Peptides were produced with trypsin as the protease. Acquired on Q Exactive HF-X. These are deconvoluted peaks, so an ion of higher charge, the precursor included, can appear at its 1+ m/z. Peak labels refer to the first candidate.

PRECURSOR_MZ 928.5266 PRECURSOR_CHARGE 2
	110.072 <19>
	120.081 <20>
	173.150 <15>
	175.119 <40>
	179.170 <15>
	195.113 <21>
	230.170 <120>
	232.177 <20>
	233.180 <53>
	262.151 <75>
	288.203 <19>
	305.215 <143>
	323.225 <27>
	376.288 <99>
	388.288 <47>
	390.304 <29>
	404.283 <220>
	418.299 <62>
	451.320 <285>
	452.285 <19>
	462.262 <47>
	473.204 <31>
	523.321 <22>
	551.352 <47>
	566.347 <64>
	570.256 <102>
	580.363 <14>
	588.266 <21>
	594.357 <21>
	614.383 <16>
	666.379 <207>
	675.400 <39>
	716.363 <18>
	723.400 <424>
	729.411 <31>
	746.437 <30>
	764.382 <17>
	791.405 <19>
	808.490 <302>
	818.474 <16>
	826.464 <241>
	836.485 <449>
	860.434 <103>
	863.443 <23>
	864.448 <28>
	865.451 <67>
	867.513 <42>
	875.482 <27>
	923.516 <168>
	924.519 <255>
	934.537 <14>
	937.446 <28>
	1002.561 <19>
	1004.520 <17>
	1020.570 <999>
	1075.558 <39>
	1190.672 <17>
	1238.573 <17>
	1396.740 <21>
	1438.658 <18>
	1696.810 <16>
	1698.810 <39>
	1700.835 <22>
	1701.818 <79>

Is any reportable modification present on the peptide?
Yes. Mods: a TMTpro tag on the N-terminus and a TMTpro tag on K11.

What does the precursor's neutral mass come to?
Taking the proton mass 1.00728 off the m/z and then multiplying by 2 gives 1855.039 Da.

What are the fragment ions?
451.320 -> y_1 | 566.347 -> y_2 | 729.411 -> y_3 | 826.464 -> y_4 | 923.516 -> y_5 | 462.262 -> y_5++ | 1020.570 -> y_6 | 1190.672 -> y_8 | 404.283 -> b_1 | 551.352 -> b_2 | 666.379 -> b_3 | 723.400 -> b_4 | 836.485 -> b_5 | 1002.561 -> y_6-H2O | 818.474 -> b_5-H2O | 376.288 -> a_1 | 808.490 -> a_5 | 195.113 -> int. PP | 473.204 -> int. PPYD | 570.256 -> int. PPPYD | 120.081 -> imm(F) | 305.215 -> cleaved tag

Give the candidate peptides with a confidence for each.
[+304.2071]-VFDGIPPPYDK[+304.2071] (firm)

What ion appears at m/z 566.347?
What appears at m/z 566.347 is y_2, namely the last 2 residues (DK), charge 1+.

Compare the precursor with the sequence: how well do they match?
That is an error of +0.5 ppm, since the calculated m/z is 928.5261.